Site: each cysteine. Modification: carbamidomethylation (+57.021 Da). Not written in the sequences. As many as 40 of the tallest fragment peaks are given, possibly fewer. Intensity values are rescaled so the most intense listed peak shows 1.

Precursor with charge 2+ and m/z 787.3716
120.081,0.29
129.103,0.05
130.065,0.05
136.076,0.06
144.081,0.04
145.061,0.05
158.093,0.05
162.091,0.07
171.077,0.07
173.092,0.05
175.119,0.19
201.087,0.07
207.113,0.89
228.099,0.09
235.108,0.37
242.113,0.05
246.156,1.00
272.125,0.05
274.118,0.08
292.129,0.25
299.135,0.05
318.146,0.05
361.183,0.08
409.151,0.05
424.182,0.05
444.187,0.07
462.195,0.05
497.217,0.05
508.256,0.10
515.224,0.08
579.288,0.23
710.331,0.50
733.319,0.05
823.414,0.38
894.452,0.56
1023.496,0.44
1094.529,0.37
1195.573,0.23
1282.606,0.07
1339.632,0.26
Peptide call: SFGSTAEAIMAFDAR (almost certain, 99%)
Modified residues: none; Chemical formula: C68H104N18O23S; Intensity explained: 88%; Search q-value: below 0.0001; From protein: DNA-directed RNA polymerase subunit beta' (rpoC, A0ABY6I9X6); Protein positions: 603-617; Organism: Streptomyces peucetius; Precursor neutral mass: 1572.729 Da
Fragment assignments: 120.081 (immonium F) | 145.061 (internal-GS) | 158.093 (y1-NH3) | 173.092 (internal-TA) | 175.119 (y1) | 201.087 (internal-AE) | 207.113 (a2) | 235.108 (b2) | 246.156 (y2) | 272.125 (internal-AEA) | 274.118 (b3-H2O) | 292.129 (b3) | 361.183 (y3) | 462.195 (b5-H2O) | 508.256 (y4) | 579.288 (y5) | 710.331 (y6) | 733.319 (b8-H2O) | 823.414 (y7) | 894.452 (y8) | 1023.496 (y9) | 1094.529 (y10) | 1195.573 (y11) | 1282.606 (y12) | 1339.632 (y13)

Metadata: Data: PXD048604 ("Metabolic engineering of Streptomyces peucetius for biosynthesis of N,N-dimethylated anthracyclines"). The biological source of the sample is Streptomyces peucetius subsp. caesius. Digestion was done with trypsin. These are HCD spectra acquired on Q Exactive HF.